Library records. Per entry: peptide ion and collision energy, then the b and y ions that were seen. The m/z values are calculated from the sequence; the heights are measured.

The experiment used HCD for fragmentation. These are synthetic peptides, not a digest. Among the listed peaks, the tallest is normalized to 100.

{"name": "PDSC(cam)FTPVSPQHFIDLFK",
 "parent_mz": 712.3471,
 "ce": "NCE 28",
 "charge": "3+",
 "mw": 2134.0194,
 "msms": [[147.1128, 27, "y1"], [213.0870, 43, "b2"], [294.1812, 9, "y2"], [300.1190, 15, "b3"], [407.2653, 24, "y3"], [460.1497, 19, "b4"], [460.2554, 18, "y7 2+"], [522.2922, 8, "y4"], [572.8111, 70, "y9 2+"], [607.2181, 9, "b5"], [616.3271, 37, "y10 2+"], [708.2657, 30, "b6"], [714.3877, 100, "y12 2+"], [764.9116, 59, "y13 2+"], [782.4447, 20, "y6"], [838.4457, 32, "y14 2+"], [864.8879, 22, "b15 2+"], [918.4611, 17, "y15 2+"], [919.5036, 34, "y7"], [961.9771, 51, "y16 2+"], [991.4189, 12, "b9"], [1019.4906, 38, "y17 2+"], [1144.6150, 26, "y9"], [1231.6470, 16, "y10"], [1427.7682, 18, "y12"]]}

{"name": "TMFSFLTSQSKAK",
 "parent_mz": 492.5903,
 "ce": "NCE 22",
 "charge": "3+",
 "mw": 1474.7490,
 "msms": [[147.1128, 1, "y1"], [218.1499, 1, "y2"], [233.0954, 13, "b2"], [281.1714, 1, "y5 2+"], [324.6874, 1, "y6 2+"], [346.2449, 1, "y3"], [375.2112, 1, "y7 2+"], [380.1638, 1, "b3"], [431.7533, 1, "y8 2+"], [433.2769, 1, "y4"], [467.1959, 1, "b4"], [505.2875, 4, "y9 2+"], [548.8035, 11, "y10 2+"], [561.3355, 1, "y5"], [622.3377, 100, "y11 2+"], [648.3675, 3, "y6"], [687.8579, 8, "y12 2+"], [727.3484, 1, "b6"], [749.4152, 4, "y7"], [862.4993, 1, "y8"], [1009.5677, 1, "y9"]]}

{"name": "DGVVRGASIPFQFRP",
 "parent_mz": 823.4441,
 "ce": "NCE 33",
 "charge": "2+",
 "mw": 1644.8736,
 "msms": [[116.0706, 9, "y1"], [272.1241, 5, "b3"], [527.2936, 5, "b5"], [765.9306, 100, "y14 2+"], [791.4199, 13, "y6"], [855.4683, 14, "b9"], [991.5359, 3, "y8"], [1062.5731, 3, "y9"], [1099.5895, 4, "b11"], [1119.5946, 11, "y10"], [1227.6481, 3, "b12"]]}

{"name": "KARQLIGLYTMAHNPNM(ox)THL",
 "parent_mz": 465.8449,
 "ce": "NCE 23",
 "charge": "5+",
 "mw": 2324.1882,
 "msms": [[132.1019, 5, "y1"], [269.1608, 4, "y2"], [299.1952, 1, "b5 2+"], [355.7372, 4, "b6 2+"], [356.2405, 1, "b3"], [364.6734, 17, "y6 2+"], [370.2085, 3, "y3"], [382.2328, 2, "b10 3+"], [384.2480, 17, "b7 2+"], [394.5112, 2, "y10 3+"], [421.6949, 1, "y7 2+"], [428.1938, 6, "y11 3+"], [440.7900, 100, "b8 2+"], [482.5482, 2, "y12 3+"], [490.2244, 9, "y8 2+"], [495.2783, 2, "b13 3+"], [517.2439, 10, "y4"], [522.3217, 42, "b9 2+"], [525.7429, 30, "y9 2+"], [533.2925, 10, "b14 3+"], [565.6435, 2, "b15 3+"], [572.8455, 14, "b10 2+"], [591.2631, 40, "y10 2+"], [597.3831, 1, "b5"], [603.6578, 1, "b16 3+"], [631.2868, 2, "y5"], [638.3657, 1, "b11 2+"], [641.7870, 39, "y11 2+"], [710.4672, 1, "b6"], [723.3187, 3, "y12 2+"], [728.3396, 8, "y6"], [767.4886, 3, "b7"], [799.4352, 1, "b14 2+"], [842.3825, 4, "y7"], [880.5727, 2, "b8"]]}

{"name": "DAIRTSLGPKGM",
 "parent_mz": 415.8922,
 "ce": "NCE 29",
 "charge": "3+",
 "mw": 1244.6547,
 "msms": [[150.0583, 11, "y1"], [187.0713, 19, "b2"], [207.0798, 5, "y2"], [216.6174, 7, "y4 2+"], [245.1281, 10, "y5 2+"], [279.1557, 2, "b5 2+"], [301.6702, 3, "y6 2+"], [322.6718, 3, "b6 2+"], [335.1747, 10, "y3"], [345.1862, 1, "y7 2+"], [432.2275, 31, "y4"], [456.2565, 6, "b4"], [473.7606, 25, "y9 2+"], [489.2490, 64, "y5"], [530.3026, 100, "y10 2+"], [548.8091, 4, "b11 2+"], [557.3042, 5, "b5"], [565.8212, 11, "y11 2+"], [602.3331, 12, "y6"], [644.3362, 37, "b6"], [689.3651, 2, "y7"], [757.4203, 5, "b7"], [790.4128, 2, "y8"], [814.4418, 4, "b8"]]}

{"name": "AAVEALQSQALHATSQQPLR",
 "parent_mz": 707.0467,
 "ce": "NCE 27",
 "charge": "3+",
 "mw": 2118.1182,
 "msms": [[143.0815, 18, "b2"], [175.1190, 4, "y1"], [242.1499, 34, "b3"], [371.1925, 23, "b4"], [385.2558, 9, "y3"], [415.2299, 1, "y7 2+"], [442.2296, 23, "b5"], [513.3143, 4, "y4"], [519.2780, 9, "y9 2+"], [555.3137, 13, "b6"], [575.8200, 3, "y10 2+"], [610.3251, 1, "b12 2+"], [611.3386, 9, "y11 2+"], [641.3729, 2, "y5"], [675.3679, 10, "y12 2+"], [683.3723, 7, "b7"], [696.3675, 1, "b14 2+"], [718.8839, 65, "y13 2+"], [728.4050, 6, "y6"], [770.4043, 2, "b8"], [782.9131, 75, "y14 2+"], [829.4526, 8, "y7"], [839.4552, 85, "y15 2+"], [867.9421, 2, "b17 2+"], [874.9738, 100, "y16 2+"], [898.4629, 1, "b9"], [900.4897, 11, "y8"], [939.4951, 99, "y17 2+"], [969.5000, 1, "b10"], [989.0292, 22, "y18 2+"], [1024.5479, 1, "y19 2+"], [1037.5487, 10, "y9"], [1150.6327, 3, "y10"], [1221.6698, 3, "y11"], [1349.7284, 1, "y12"], [1436.7605, 2, "y13"]]}

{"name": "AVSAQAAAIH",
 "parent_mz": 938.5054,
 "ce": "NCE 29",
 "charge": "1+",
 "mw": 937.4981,
 "msms": [[156.0768, 48, "y1"], [171.1128, 4, "b2"], [258.1448, 6, "b3"], [269.1608, 32, "y2"], [329.1819, 9, "b4"], [340.1979, 47, "y3"], [411.2350, 38, "y4"], [457.2405, 20, "b5"], [482.2722, 23, "y5"], [528.2776, 35, "b6"], [599.3148, 59, "b7"], [610.3307, 9, "y6"], [670.3519, 100, "b8"], [681.3679, 9, "y7"], [768.3999, 14, "y8"], [783.4359, 35, "b9"], [867.4683, 1, "y9"]]}

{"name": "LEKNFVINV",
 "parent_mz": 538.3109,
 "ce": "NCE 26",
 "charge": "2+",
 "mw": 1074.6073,
 "msms": [[118.0863, 11, "y1"], [232.1292, 100, "y2"], [243.1339, 20, "b2"], [316.6738, 1, "b5 2+"], [345.2133, 22, "y3"], [366.2080, 9, "b6 2+"], [371.2289, 3, "b3"], [422.7500, 6, "b7 2+"], [444.2816, 3, "y4"], [479.7715, 14, "b8 2+"], [485.2718, 5, "b4"], [591.3501, 1, "y5"], [632.3402, 15, "b5"], [705.3930, 1, "y6"], [731.4086, 63, "b6"], [833.4880, 28, "y7"], [844.4927, 67, "b7"], [958.5356, 12, "b8"], [962.5306, 9, "y8"]]}

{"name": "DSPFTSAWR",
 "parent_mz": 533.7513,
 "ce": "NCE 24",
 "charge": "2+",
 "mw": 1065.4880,
 "msms": [[175.1190, 1, "y1"], [203.0663, 4, "b2"], [300.1190, 1, "b3"], [361.1983, 2, "y2"], [384.1954, 1, "y6 2+"], [432.2354, 2, "y3"], [432.7218, 100, "y7 2+"], [447.1874, 1, "b4"], [476.2378, 2, "y8 2+"], [519.2674, 8, "y4"], [548.2351, 1, "b5"], [620.3151, 16, "y5"], [706.3043, 1, "b7"], [767.3835, 8, "y6"], [864.4363, 10, "y7"]]}

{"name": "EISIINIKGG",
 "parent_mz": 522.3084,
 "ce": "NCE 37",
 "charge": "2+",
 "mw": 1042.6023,
 "msms": [[133.0608, 5, "y2"], [243.1339, 19, "b2"], [261.1557, 100, "y3"], [301.1870, 3, "y6 2+"], [330.1660, 9, "b3"], [374.2398, 31, "y4"], [443.2500, 3, "b4"], [488.2827, 46, "y5"], [601.3668, 62, "y6"], [714.4509, 8, "y7"], [783.4611, 2, "b7"], [801.4828, 31, "y8"], [914.5670, 1, "y9"]]}

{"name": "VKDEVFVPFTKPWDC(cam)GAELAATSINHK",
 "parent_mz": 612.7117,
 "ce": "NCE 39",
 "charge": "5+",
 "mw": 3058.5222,
 "msms": [[147.1128, 47, "y1"], [228.1707, 15, "b2"], [284.1717, 54, "y2"], [299.6690, 5, "y5 2+"], [343.1976, 23, "b3"], [350.1928, 14, "y6 2+"], [359.6921, 6, "b6 2+"], [385.7114, 12, "y7 2+"], [398.2146, 58, "y3"], [421.2299, 8, "y8 2+"], [472.2402, 36, "b4"], [511.2987, 27, "y4"], [525.2853, 13, "b13 3+"], [558.2631, 10, "y15 3+"], [571.3086, 53, "b5"], [598.3307, 51, "y5"], [699.3784, 62, "y6"], [718.3770, 100, "b6"], [770.4155, 72, "y7"], [817.4454, 12, "b7"], [841.4526, 76, "y8"], [885.4174, 12, "y16 2+"], [954.5367, 27, "y9"], [1083.5793, 10, "y10"]]}

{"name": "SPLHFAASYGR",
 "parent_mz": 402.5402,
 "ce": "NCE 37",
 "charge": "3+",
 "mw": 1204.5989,
 "msms": [[175.1190, 47, "y1"], [185.0921, 10, "b2"], [198.1055, 2, "y3 2+"], [218.1212, 3, "b4 2+"], [232.1404, 62, "y2"], [241.6215, 1, "y4 2+"], [291.6554, 3, "b5 2+"], [298.1761, 4, "b3"], [327.1739, 1, "b6 2+"], [395.2037, 64, "y3"], [435.2350, 30, "b4"], [454.7223, 12, "y8 2+"], [482.2358, 100, "y4"], [511.2643, 1, "y9 2+"], [516.2509, 1, "b10 2+"], [553.2729, 73, "y5"], [582.3035, 8, "b5"], [624.3100, 65, "y6"], [653.3406, 5, "b6"], [724.3777, 2, "b7"], [771.3784, 63, "y7"], [908.4373, 6, "y8"], [1021.5214, 1, "y9"]]}

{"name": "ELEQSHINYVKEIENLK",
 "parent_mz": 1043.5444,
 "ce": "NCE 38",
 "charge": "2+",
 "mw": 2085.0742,
 "msms": [[147.1128, 100, "y1"], [243.1339, 59, "b2"], [374.2398, 30, "y3"], [503.2824, 24, "y4"], [724.3260, 21, "b6"], [745.4091, 20, "y6"], [837.4101, 20, "b7"], [951.4531, 20, "b8"], [1114.5164, 24, "b9"], [1213.5848, 19, "b10"], [1249.6787, 18, "y10"]]}